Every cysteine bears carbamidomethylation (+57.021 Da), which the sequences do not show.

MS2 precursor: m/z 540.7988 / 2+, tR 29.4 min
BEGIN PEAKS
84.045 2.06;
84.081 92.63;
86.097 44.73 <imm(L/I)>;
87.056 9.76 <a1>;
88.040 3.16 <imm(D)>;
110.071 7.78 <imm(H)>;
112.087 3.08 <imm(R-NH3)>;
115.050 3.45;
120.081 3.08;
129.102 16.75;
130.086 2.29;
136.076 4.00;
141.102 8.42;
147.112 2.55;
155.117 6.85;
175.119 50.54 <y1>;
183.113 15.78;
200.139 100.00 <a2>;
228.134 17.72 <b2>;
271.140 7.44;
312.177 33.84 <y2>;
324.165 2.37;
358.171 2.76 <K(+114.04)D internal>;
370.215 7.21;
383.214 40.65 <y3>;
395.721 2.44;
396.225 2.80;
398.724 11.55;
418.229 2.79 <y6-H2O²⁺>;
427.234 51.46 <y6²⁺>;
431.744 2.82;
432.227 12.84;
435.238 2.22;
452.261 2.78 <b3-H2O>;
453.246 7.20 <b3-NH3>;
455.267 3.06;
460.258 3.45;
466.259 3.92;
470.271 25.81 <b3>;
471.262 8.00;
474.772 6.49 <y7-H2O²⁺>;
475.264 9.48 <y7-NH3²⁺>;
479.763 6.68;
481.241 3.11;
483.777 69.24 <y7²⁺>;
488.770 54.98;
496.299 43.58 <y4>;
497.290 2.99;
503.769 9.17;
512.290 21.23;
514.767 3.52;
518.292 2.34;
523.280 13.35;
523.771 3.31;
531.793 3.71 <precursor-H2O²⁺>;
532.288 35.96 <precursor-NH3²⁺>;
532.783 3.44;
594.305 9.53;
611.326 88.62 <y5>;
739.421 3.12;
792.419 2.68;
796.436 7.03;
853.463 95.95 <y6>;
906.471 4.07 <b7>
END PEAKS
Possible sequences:
* NLK(+114.04)DLAHR 0.99
Elemental formula: C45H77N17O14 | Theoretical neutral mass: 1079.5836 Da | Intensity explained: 67% | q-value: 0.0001 | Source protein: Ras-GEF domain-containing family member 1B (Rasgef1b, Q8JZL7) | Protein positions: 133-140 | Protein's organism: Mus musculus

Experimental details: The sample originates from Mus musculus. Sample conditions: material: macrophages; treatment: lipopolysaccharide; extract: K-ε-GG ubiquitin remnant peptide enrichment. Enzyme: trypsin. Run on Q Exactive, fragmented with HCD.